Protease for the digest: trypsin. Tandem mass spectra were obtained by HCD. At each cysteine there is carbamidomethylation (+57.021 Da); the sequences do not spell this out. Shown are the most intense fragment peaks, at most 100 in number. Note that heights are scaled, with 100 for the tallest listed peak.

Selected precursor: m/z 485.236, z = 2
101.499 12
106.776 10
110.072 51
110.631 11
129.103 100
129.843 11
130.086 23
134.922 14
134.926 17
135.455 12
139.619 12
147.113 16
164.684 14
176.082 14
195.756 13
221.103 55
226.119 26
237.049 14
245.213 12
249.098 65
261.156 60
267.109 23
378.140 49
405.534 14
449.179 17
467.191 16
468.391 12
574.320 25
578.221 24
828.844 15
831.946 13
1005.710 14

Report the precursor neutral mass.
A neutral mass of 968.457 Da follows from (m/z − 1.00728) × 2.

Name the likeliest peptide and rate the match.
1. EHEAEINK - 0.99

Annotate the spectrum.
110.072 -> H immonium; 129.103 -> y1-H2O; 130.086 -> y1-NH3; 147.113 -> y1; 249.098 -> b2-H2O; 261.156 -> y2; 267.109 -> b2; 378.140 -> b3-H2O; 449.179 -> b4-H2O; 467.191 -> b4; 574.320 -> y5; 578.221 -> b5-H2O

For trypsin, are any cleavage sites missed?
None were missed.

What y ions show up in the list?
y1, y2 and y5.

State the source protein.
GRIP and coiled-coil domain-containing protein 2 (Gcc2, Q8CHG3), residues 264 to 271.

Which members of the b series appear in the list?
b2 and b4.